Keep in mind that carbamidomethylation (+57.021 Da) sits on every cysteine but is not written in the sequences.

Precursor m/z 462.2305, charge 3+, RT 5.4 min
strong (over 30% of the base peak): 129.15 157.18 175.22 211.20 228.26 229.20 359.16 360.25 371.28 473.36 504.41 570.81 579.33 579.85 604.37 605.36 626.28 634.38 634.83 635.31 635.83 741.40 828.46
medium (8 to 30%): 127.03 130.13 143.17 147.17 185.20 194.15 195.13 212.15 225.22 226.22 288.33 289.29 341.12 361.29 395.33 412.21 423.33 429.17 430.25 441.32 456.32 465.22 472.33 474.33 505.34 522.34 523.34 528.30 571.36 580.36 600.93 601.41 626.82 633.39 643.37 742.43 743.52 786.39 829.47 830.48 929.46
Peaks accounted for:
y1-H2O	157.18
y1	175.22
b2	228.26
y3	360.25
y3 isotope	361.29
y6 2+	371.28
y8 2+	465.22
y4	473.36
y4 isotope	474.33
b9-H2O 2+	504.41
y9 2+	522.34
y10 2+	579.33
y5	604.37
y5 isotope	605.36
y11 2+	643.37
y6	741.40
y6 isotope	742.43
y7	828.46
y7 isotope	829.47
y8	929.46
First choice: VQNNTSHMIANR [very high]
Molecular formula: C55H93N21O19S
Calculated mass: 1383.6677 Da
Matched intensity: 42%
Bonds covered: 10 of 11
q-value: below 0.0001
From protein: Short-chain dehydrogenase/reductase SDR (Nmar_1043, A9A3K7)
Position in protein: 285-296
Organism: Nitrosopumilus maritimus
Measured neutral mass: 1383.670 Da

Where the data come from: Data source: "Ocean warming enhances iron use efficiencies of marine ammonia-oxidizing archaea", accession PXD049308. The sample comes from Nitrosopumilus maritimus SCM1. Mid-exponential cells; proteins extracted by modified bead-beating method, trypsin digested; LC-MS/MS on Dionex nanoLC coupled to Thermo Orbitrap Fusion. The sample: strain: SCM1; material: whole cells; medium: trace metal clean medium with 1 mM ammonia. Enzyme: trypsin. MS used: Orbitrap Fusion. The fragment scans are low resolution (about ±0.5 m/z).